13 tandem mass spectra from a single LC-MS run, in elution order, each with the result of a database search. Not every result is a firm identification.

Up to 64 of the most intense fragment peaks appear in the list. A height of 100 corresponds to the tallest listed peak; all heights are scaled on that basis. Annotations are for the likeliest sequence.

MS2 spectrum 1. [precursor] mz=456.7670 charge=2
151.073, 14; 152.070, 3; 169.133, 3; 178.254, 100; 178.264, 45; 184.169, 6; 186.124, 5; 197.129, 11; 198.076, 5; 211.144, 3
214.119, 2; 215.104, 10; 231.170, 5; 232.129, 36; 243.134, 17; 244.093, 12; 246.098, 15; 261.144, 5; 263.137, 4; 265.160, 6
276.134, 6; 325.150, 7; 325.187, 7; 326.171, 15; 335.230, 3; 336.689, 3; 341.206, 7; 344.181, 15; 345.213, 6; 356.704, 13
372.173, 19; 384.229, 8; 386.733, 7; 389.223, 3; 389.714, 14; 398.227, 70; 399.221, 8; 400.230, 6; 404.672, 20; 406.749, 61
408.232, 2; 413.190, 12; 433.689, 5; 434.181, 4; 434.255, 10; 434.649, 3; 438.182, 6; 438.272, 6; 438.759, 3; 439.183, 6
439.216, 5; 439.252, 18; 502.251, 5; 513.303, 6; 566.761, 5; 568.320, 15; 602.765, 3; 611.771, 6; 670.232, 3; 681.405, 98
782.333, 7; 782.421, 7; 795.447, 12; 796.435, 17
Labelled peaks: 214.12 (y2-H2O) | 215.10 (y2-NH3) | 232.13 (y2) | 341.21 (b7²⁺) | 345.21 (y3) | 389.22 (b8-H2O²⁺) | 389.71 (b8-NH3²⁺) | 398.23 (b8²⁺) | 399.22 (y4-NH3) | 400.23 (b4) | 513.30 (y5) | 568.32 (b6) | 681.41 (b7) | 795.45 (b8) | 796.44 (y8-NH3)
Assignment: VRGSPAINV - favoured

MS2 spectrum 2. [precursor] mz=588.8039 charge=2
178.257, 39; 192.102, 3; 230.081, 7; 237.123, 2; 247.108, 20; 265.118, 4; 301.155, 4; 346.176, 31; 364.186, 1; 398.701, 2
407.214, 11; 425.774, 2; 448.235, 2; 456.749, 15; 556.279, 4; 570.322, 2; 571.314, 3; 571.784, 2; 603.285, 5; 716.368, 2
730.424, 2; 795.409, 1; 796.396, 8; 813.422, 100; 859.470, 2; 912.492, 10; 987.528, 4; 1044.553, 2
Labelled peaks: 237.12 (a2) | 247.11 (b2-H2O) | 265.12 (b2) | 346.18 (b3-H2O) | 364.19 (b3) | 398.70 (y7-NH3²⁺) | 407.21 (y7²⁺) | 448.24 (y8-NH3²⁺) | 456.75 (y8²⁺) | 603.29 (y5) | 716.37 (y6) | 730.42 (b6) | 795.41 (y7-H2O) | 796.40 (y7-NH3) | 813.42 (y7) | 859.47 (b7) | 912.49 (y8) | 987.53 (b8) | 1044.55 (b9)
Assignment: YTVPIREQGN - secure
Molecular formula: C51H81N15O17; Mass error: -0.2 ppm; Backbone bonds with an ion: 8 of 9; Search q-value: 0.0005

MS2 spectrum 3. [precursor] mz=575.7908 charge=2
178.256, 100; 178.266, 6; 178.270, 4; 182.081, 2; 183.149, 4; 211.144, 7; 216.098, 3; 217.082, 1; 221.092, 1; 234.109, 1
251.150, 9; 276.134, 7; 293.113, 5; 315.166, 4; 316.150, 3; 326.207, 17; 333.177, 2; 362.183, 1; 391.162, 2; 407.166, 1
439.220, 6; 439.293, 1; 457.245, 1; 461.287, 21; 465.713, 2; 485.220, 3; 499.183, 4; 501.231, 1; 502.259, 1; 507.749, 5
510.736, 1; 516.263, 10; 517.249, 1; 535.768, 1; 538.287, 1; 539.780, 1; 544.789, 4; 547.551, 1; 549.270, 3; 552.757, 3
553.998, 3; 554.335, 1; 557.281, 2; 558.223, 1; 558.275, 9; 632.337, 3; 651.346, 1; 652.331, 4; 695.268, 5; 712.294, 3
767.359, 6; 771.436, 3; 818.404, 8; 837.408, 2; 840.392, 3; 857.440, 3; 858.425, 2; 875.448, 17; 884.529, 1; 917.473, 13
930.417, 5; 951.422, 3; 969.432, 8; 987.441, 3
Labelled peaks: 216.10 (y2-H2O) | 217.08 (y2-NH3) | 234.11 (y2) | 276.13 (b2) | 315.17 (y3-H2O) | 316.15 (y3-NH3) | 333.18 (y3) | 391.16 (b3) | 501.23 (y5-H2O) | 502.26 (y9²⁺) | 507.75 (b9-NH3²⁺) | 516.26 (b9²⁺) | 632.34 (b5) | 818.40 (b7) | 857.44 (y8-H2O) | 858.43 (y8-NH3) | 875.45 (y8) | 917.47 (b8)
Assignment: FQDKLGEVNT - secure
Molecular formula: C50H79N13O18; Mass error: +0.4 ppm; Backbone bonds with an ion: 7 of 9; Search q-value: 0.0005

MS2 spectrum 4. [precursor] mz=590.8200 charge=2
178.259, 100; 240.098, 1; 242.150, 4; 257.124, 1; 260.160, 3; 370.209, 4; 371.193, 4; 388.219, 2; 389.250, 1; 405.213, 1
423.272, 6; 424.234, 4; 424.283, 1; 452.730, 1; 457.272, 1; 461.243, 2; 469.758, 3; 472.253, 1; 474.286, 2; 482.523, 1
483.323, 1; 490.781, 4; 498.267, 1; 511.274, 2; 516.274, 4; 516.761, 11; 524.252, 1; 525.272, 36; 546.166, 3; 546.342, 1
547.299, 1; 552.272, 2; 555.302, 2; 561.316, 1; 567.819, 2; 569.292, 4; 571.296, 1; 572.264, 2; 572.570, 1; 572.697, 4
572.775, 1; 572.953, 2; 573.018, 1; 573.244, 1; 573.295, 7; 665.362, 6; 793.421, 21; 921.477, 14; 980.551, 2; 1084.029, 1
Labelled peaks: 242.15 (y2-H2O) | 260.16 (y2) | 370.21 (y3-H2O) | 371.19 (y3-NH3) | 388.22 (y3) | 452.73 (b8-NH3²⁺) | 461.24 (b8²⁺) | 490.78 (y8²⁺) | 498.27 (y4-H2O) | 516.27 (y4) | 516.76 (b9-NH3²⁺) | 525.27 (b9²⁺) | 552.27 (b5) | 555.30 (y9²⁺) | 665.36 (b6) | 793.42 (b7) | 921.48 (b8) | 980.55 (y8)
Assignment: AEITHLQQQL - secure
Molecular formula: C51H85N15O17; Mass error: +0.6 ppm; Backbone bonds with an ion: 7 of 9; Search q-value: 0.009

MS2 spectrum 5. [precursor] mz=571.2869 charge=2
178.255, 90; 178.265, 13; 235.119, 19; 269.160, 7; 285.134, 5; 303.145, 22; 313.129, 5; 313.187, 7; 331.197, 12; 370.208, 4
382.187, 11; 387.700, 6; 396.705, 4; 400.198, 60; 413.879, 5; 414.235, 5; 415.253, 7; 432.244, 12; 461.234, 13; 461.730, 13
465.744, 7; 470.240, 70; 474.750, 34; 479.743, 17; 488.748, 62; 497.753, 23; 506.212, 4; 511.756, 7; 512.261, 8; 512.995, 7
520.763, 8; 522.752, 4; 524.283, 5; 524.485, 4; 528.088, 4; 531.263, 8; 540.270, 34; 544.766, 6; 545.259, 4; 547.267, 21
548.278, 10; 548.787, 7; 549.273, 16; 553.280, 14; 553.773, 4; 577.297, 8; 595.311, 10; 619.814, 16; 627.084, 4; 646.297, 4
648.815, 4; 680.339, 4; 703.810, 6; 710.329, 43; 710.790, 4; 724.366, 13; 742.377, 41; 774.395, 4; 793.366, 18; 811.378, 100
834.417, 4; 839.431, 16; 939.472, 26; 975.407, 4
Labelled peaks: 235.12 (internal PH) | 285.13 (y2-H2O) | 303.15 (y2) | 313.19 (b3-H2O) | 331.20 (b3) | 382.19 (y3-H2O) | 400.20 (y3) | 414.24 (b4-H2O) | 432.24 (b4) | 461.23 (y7-H2O²⁺) | 461.73 (y7-NH3²⁺) | 470.24 (y7²⁺) | 479.74 (b8-H2O²⁺) | 488.75 (b8²⁺) | 511.76 (y8-H2O²⁺) | 512.26 (y8-H2O²⁺ M+1) | 520.76 (y8²⁺) | 547.27 (y4) | 577.30 (b5-H2O) | 595.31 (b5) | 710.33 (y5) | 724.37 (b6-H2O) | 742.38 (b6) | 793.37 (y6-H2O) | 811.38 (y6) | 839.43 (b7) | 939.47 (y7)
Assignment: TTKTYFPHF - secure
Molecular formula: C56H76N12O14; Mass error: -1.0 ppm; Backbone bonds with an ion: 8 of 8; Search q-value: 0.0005

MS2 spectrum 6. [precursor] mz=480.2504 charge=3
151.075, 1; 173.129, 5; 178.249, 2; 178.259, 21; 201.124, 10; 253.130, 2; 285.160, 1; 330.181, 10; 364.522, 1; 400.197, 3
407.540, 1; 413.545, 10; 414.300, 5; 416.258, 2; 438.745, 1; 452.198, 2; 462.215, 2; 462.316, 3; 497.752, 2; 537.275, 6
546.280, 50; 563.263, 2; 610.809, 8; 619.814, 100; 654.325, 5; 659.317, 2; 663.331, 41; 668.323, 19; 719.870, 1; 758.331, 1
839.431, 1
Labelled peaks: 173.13 (a2) | 201.12 (b2) | 253.13 (y2) | 330.18 (b3-H2O) | 364.52 (y9³⁺) | 400.20 (y3) | 413.55 (y10³⁺) | 438.75 (b8²⁺) | 497.75 (y8²⁺) | 537.28 (y9-H2O²⁺) | 546.28 (y9²⁺) | 563.26 (y4) | 610.81 (y10-H2O²⁺) | 619.81 (y10²⁺) | 654.33 (y11-H2O²⁺) | 663.33 (y11²⁺) | 719.87 (parent²⁺)
Assignment: LSFPTTKTYFPH - secure
Molecular formula: C70H99N15O18; Mass error: +0.1 ppm; Backbone bonds with an ion: 7 of 11; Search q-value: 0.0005

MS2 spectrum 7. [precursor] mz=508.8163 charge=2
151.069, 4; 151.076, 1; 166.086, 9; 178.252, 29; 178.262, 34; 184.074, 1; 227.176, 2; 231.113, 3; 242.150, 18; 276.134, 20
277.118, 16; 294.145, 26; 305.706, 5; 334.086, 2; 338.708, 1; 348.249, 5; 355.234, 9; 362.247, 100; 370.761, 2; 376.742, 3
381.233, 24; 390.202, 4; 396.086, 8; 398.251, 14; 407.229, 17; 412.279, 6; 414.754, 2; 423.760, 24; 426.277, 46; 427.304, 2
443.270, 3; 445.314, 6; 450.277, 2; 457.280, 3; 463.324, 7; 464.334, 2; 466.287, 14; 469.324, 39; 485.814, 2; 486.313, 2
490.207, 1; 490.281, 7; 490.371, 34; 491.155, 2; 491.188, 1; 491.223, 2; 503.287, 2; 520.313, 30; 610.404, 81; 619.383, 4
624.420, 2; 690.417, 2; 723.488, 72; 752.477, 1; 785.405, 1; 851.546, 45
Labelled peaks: 166.09 (y1) | 227.18 (internal LL) | 242.15 (internal LQ) | 276.13 (y2-H2O) | 277.12 (y2-NH3) | 294.15 (y2) | 305.71 (b6²⁺) | 355.23 (internal LLQ) | 362.25 (b7²⁺) | 390.20 (y3-NH3) | 398.25 (b4) | 407.23 (y3) | 426.28 (b8²⁺) | 503.29 (y4-NH3) | 520.31 (y4) | 610.40 (b6) | 619.38 (y5) | 690.42 (y6) | 723.49 (b7) | 851.55 (b8)
Assignment: RVAAVLLQF - secure
Molecular formula: C48H81N13O11; Mass error: +0.2 ppm; Backbone bonds with an ion: 6 of 8; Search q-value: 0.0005

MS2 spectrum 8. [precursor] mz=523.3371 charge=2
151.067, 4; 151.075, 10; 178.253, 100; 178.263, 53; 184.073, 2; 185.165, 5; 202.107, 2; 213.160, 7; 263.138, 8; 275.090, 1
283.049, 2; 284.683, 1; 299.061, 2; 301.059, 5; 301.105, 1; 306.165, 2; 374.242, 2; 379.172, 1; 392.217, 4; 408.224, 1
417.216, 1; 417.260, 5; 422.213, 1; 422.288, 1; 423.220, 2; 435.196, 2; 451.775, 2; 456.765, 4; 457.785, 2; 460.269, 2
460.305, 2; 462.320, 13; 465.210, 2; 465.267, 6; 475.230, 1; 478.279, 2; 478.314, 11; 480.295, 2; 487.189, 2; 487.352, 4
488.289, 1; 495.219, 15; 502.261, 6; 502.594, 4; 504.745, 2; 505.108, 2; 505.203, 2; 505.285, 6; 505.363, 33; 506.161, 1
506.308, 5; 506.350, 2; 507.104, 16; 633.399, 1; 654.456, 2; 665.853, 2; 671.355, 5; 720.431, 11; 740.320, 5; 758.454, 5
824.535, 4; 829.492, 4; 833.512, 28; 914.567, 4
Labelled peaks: 185.17 (a2) | 213.16 (b2) | 392.22 (y3) | 417.26 (y7²⁺) | 457.79 (b8²⁺) | 633.40 (y5) | 654.46 (b6) | 720.43 (y6) | 833.51 (y7) | 914.57 (b8)
Assignment: VLISKLPYI - probable
Molecular formula: C52H88N10O12; Mass error: +1.3 ppm; Backbone bonds with an ion: 5 of 8; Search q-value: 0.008

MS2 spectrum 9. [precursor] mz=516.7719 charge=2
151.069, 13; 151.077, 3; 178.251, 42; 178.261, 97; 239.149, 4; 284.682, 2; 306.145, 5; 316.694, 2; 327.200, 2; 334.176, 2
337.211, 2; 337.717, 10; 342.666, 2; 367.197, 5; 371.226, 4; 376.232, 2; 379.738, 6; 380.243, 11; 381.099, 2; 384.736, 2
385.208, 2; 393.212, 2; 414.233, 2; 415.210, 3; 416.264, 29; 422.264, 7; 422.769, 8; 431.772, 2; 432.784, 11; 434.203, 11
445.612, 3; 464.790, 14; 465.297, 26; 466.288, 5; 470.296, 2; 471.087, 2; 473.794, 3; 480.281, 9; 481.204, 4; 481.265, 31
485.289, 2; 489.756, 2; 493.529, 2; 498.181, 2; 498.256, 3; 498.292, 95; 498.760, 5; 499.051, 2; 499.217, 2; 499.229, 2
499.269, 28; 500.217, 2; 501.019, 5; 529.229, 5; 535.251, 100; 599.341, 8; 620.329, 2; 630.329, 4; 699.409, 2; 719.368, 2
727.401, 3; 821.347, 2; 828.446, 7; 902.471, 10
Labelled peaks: 306.15 (y2) | 367.20 (b4-H2O) | 385.21 (b4) | 414.23 (internal ALTQ) | 434.20 (y3) | 470.30 (a5) | 480.28 (b5-H2O) | 498.29 (b5) | 535.25 (y4) | 599.34 (b6) | 630.33 (y5-H2O) | 719.37 (y6) | 727.40 (b7) | 828.45 (b8)
Assignment: EALALTQTW - secure
Molecular formula: C47H73N11O15; Mass error: +0.5 ppm; Backbone bonds with an ion: 6 of 8; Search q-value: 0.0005

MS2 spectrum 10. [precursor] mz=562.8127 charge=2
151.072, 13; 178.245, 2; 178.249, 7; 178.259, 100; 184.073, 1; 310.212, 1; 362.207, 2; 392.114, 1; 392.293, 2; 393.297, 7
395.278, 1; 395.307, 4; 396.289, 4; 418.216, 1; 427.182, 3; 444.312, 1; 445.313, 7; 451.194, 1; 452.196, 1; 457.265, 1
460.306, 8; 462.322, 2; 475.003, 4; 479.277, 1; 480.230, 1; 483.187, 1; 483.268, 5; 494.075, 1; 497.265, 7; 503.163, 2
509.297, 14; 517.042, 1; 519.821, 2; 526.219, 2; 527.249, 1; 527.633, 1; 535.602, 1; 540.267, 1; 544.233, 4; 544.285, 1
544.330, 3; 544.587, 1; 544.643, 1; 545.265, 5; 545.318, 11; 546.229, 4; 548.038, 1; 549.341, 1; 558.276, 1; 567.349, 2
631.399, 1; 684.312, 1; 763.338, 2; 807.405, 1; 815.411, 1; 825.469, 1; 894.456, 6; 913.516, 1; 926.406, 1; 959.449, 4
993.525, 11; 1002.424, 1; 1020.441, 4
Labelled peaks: 310.21 (b3) | 540.27 (y5-H2O) | 549.34 (b6-H2O) | 558.28 (y5) | 567.35 (b6) | 684.31 (y7-H2O) | 815.41 (y8) | 894.46 (b9) | 993.53 (b10)
Assignment: PVILGSPDDVL - probable
Molecular formula: C51H85N11O17; Mass error: -1.5 ppm; Backbone bonds with an ion: 4 of 10; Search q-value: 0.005

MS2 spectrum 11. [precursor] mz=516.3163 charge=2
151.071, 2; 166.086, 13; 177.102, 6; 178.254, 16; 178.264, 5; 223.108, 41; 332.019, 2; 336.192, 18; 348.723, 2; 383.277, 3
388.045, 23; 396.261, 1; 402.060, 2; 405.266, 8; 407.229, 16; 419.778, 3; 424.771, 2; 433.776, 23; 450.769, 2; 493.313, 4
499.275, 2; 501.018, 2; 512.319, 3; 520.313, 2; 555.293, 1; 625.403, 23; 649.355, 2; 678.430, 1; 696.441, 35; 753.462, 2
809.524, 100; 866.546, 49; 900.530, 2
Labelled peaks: 166.09 (y1) | 223.11 (y2) | 336.19 (y3) | 348.72 (b6²⁺) | 383.28 (b3) | 396.26 (b7-H2O²⁺) | 405.27 (b7²⁺) | 407.23 (y4) | 424.77 (b8-H2O²⁺) | 433.78 (b8²⁺) | 512.32 (b4) | 520.31 (y5) | 625.40 (b5) | 649.36 (y6) | 678.43 (b6-H2O) | 696.44 (b6) | 809.52 (b7) | 866.55 (b8)
Assignment: RLLEIALGF - secure
Molecular formula: C49H82N12O12; Mass error: +0.5 ppm; Backbone bonds with an ion: 6 of 8; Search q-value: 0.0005

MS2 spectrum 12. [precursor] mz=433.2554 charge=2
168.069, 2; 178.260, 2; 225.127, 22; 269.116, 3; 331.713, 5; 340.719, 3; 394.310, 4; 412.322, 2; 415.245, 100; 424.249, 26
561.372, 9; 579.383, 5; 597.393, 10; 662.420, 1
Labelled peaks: no assignments
Assignment: no reliable match

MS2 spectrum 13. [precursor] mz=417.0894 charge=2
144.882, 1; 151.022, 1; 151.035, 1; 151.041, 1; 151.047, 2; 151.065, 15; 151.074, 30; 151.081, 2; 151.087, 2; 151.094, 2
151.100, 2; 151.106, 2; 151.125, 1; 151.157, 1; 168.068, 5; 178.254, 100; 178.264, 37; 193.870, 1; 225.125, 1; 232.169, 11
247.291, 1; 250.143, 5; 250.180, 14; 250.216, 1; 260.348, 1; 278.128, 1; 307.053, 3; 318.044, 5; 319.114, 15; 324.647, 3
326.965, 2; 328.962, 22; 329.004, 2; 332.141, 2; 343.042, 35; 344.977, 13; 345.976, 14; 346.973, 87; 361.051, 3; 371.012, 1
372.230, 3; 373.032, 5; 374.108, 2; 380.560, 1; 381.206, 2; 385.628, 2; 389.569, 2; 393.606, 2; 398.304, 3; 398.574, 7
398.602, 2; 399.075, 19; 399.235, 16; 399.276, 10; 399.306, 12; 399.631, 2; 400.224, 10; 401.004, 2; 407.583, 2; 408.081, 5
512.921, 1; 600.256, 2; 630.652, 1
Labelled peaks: no assignments
Assignment: none found

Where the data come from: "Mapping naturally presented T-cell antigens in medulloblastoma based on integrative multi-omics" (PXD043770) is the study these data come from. Material from Homo sapiens was analysed. Sample conditions: material: brain tumor tissue; clinical group: medulloblastoma; extract: HLA class I immunoprecipitation (W6/32). The peptides under study were measured in the absence of a protease digestion step. The fragmentation method was CID, and the measurements were made on Orbitrap Fusion Lumos.